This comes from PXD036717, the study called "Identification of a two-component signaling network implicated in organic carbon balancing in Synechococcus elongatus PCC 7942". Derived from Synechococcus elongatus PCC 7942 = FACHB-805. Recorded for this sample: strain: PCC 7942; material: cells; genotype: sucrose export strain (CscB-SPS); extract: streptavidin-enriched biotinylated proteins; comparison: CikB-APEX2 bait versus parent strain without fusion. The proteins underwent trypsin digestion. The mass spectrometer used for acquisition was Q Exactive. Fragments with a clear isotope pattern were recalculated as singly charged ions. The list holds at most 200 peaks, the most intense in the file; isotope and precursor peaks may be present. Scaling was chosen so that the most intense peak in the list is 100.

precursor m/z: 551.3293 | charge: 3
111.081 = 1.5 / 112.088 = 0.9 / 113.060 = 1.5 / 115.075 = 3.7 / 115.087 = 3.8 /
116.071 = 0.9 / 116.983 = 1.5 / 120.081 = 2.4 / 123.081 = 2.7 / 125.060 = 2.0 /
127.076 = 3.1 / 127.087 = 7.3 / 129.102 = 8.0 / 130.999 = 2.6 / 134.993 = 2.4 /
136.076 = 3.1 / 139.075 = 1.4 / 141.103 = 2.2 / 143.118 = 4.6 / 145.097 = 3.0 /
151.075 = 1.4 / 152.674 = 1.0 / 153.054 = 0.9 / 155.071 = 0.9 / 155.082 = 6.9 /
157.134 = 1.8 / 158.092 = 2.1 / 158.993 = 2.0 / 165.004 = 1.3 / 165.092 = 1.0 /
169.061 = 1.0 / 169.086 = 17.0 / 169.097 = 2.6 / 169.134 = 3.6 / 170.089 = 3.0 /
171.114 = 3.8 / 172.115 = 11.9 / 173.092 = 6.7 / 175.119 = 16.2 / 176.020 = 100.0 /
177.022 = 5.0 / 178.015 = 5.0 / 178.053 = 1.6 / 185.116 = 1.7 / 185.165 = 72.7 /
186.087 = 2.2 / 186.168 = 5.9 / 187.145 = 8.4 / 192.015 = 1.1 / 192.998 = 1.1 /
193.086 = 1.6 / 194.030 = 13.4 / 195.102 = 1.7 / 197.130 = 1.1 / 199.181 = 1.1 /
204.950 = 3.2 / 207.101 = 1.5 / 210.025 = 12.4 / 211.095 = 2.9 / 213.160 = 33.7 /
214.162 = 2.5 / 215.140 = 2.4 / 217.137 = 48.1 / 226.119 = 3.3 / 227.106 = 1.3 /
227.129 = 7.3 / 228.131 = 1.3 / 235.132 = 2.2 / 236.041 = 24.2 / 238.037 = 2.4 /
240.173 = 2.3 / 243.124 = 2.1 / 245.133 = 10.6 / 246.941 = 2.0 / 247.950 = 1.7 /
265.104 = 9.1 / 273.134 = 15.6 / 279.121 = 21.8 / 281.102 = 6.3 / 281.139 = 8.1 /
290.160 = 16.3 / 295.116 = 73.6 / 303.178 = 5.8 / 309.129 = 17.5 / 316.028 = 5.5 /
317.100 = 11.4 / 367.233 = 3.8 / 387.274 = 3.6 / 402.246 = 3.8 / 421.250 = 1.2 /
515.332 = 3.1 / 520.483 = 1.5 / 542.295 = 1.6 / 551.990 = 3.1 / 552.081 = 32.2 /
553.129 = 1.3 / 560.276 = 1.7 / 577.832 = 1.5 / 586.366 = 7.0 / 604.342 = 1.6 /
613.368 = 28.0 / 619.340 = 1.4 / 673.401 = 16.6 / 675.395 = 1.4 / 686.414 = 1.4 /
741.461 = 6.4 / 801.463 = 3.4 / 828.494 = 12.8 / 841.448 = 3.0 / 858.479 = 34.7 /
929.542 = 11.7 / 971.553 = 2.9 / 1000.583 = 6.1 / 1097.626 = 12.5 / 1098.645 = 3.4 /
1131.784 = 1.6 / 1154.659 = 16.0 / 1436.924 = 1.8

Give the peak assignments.
112.09 immonium R-17
158.09 y1-17
175.12 y1
185.17 a2
186.17 a2 M+1
213.16 b2
214.16 b2 M+1
226.12 internal GPA
367.23 b4-18
387.27 y3
577.83 y11^2
613.37 y5
741.46 y6
828.49 y7
929.54 y8
1000.58 y9
1097.63 y10
1154.66 y11

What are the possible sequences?
1. IVATIGPATSKPEVLR | 99%

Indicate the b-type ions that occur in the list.
b2.

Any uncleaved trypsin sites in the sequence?
None.

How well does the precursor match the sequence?
The calculated value is m/z 551.3296, and the resulting error is -0.5 ppm.

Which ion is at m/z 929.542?
The m/z 929.542 peak is y8, meaning the last 8 residues (TSKPEVLR), charge 1+.